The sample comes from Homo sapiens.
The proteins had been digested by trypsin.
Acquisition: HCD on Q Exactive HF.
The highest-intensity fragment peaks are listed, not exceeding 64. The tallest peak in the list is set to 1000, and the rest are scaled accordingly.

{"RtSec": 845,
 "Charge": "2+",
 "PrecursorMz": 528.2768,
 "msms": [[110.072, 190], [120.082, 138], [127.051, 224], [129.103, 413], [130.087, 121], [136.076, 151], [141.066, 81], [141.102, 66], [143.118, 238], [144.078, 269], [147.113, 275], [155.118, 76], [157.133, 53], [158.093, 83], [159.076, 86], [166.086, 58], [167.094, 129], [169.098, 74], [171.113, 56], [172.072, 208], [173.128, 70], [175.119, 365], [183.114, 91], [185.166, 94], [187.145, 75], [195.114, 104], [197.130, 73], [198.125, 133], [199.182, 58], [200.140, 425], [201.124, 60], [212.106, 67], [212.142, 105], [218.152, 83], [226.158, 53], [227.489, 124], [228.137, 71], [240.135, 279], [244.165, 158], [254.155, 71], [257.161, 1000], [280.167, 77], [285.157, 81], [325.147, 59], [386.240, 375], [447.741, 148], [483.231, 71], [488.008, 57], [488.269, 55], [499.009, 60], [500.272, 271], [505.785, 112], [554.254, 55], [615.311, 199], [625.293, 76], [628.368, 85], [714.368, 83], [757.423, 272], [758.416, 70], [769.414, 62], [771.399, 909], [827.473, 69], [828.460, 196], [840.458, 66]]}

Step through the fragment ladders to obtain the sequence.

For precursor m/z 528.2768 and charge 2+: neutral mass 1054.539 Da.

Starting from water plus a proton (19.018), the y series reads from the C-terminus:
y1 147.113: +128.095 = K
y2 218.152: +71.039 = A
y4 386.240: +168.088 = tentatively A + P, order unknown
y6 615.311: +229.071 = tentatively D + N, order unknown
y7 714.368: +99.057 = V
y8 771.399: +57.031 = G
Remaining mass between the last y ion and MH+: 284.15 = tentatively F + H, or Q + R, order unknown

From a start of one proton (1.007), the b ions read from the N-terminal end:
b1 172.072: +171.065 = N with the terminal +57.02
b2 285.157: +113.085 = L/I

These singly charged ions give only part of the sequence: [+57.0215]-NLGV[229.071][168.088]AK. Mass does not tell L from I, so L stands for either.

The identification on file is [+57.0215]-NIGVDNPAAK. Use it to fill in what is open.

DN weighs 229.070, for the gap of 229.071.
PA weighs 168.090, for the gap of 168.088.
Whole peptide: calculated 1054.541 Da, measured 1054.539.

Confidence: fairly confident
Peak assignments: 147.113 = y1+ +K; 218.152 = y2+ +A; 386.240 = y4+ +PA; 615.311 = y6+ +DN; 714.368 = y7+ +V; 771.399 = y8+ +G; 172.072 = b1+ +[+57.0215]-N; 285.157 = b2+ +I; 129.103 = y1-H2O+; 130.087 = y1-NH3+; 200.140 = y2-H2O+; 201.124 = y2-NH3+; 325.147 = b3-NH3+; 144.078 = a1+; 257.161 = a2+; 240.135 = PAA internal